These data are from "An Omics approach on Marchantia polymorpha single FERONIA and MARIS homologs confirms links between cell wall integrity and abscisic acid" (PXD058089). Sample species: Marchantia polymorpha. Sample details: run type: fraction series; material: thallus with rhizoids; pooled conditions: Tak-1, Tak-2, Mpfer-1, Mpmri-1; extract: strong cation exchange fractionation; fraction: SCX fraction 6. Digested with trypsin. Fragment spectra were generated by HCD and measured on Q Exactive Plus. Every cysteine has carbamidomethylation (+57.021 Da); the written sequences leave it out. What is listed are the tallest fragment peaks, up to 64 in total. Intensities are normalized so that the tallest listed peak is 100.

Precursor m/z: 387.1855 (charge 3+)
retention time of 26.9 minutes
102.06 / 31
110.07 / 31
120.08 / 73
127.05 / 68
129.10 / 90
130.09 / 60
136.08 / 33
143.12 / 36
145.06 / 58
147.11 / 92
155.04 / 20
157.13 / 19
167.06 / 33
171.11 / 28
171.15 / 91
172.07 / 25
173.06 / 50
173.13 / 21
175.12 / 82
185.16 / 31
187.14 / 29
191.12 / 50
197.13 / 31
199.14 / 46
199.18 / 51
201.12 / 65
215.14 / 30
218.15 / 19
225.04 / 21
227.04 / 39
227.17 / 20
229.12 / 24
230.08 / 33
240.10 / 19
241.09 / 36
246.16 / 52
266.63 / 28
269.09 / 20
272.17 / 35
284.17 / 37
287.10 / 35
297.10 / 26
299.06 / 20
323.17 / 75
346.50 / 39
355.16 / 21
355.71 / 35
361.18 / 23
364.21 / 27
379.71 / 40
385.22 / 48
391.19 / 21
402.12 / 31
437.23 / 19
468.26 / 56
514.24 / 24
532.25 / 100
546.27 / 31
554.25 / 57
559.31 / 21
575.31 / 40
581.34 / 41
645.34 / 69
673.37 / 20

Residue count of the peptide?
A total of 10 residues.

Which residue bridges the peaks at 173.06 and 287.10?
The residue matching the gap of 114.04 is asparagine (N), residue mass 114.04.

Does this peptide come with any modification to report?
Yes, as follows: oxidation on M7.

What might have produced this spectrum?
DGNDLIM(ox)THK (99%)

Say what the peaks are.
Imm-H at 110.07; y1-H2O at 129.10; y1-NH3 at 130.09; a2 at 145.06; y1 at 147.11; b2-H2O at 155.04; b2 at 173.06; y4²⁺ at 266.63; b3-H2O at 269.09; y2 at 284.17; b3 at 287.10; y5²⁺ at 323.17; y6²⁺ at 379.71; y3 at 385.22; b4 at 402.12; y7²⁺ at 437.23; y4-CH4SO at 468.26; y4-H2O at 514.24; y4 at 532.25; y5-CH4SO at 581.34; y5 at 645.34